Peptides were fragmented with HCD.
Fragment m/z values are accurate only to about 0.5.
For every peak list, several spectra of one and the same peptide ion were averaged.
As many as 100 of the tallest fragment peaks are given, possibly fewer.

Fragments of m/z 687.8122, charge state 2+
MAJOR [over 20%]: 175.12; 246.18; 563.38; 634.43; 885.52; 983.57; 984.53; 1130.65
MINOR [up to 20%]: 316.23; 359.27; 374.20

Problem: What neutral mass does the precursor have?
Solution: First m/z − 1.00728, then × 2: 1373.610 Da.

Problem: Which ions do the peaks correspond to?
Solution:
175.12	y1
246.18	y2
563.38	y5
634.43	y6
983.57	y9
1130.65	y10
374.20	b3-H2O
984.53	y9 isotope

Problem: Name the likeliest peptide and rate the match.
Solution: DEFVSYASTEAR, probability 0.99